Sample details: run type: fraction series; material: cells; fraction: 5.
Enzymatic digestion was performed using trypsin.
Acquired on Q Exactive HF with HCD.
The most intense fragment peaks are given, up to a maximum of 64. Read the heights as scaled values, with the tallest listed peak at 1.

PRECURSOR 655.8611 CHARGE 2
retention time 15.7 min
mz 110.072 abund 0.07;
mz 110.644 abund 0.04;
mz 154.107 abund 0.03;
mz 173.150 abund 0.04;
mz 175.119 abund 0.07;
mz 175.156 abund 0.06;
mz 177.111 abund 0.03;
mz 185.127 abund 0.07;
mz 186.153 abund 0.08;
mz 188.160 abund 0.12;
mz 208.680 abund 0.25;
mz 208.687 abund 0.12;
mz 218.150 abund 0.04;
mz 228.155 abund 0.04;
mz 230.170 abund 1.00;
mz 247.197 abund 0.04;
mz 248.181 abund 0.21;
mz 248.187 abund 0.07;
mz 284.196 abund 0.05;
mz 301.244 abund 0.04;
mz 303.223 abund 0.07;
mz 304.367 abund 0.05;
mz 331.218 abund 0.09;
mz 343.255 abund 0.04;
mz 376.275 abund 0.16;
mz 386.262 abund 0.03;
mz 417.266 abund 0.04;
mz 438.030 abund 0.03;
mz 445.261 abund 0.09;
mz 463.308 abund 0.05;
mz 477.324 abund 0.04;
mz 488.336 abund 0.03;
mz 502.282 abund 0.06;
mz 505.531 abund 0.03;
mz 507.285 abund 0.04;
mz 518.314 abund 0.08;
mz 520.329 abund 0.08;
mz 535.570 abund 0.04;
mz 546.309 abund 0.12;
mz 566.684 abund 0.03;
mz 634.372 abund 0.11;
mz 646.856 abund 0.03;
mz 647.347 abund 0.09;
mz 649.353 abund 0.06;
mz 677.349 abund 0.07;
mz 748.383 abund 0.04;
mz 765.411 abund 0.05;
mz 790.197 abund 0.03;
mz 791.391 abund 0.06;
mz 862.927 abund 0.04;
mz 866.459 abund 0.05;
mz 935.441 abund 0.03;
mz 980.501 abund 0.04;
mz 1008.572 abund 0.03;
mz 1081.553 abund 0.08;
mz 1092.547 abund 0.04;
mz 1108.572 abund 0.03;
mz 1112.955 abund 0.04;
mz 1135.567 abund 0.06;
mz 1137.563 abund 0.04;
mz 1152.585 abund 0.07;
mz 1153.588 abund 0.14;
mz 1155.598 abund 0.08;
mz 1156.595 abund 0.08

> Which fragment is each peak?
y1 376.275, y2 463.308, y3 520.329, y4 634.372, y5 765.411, y6 866.459, y7 980.501, b1 331.218, b2 445.261, b3 546.309, b4 677.349, b5 791.391, b7 935.441, y5-NH3 748.383, a1 303.223, a2 417.266, a3 518.314, a4 649.353, precursor-H2O++ 646.856, precursor-NH3++ 647.347, tag ion 230.170

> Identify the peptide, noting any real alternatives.
1. (+229.16)-TNTMNGSK(+229.16), probability 99%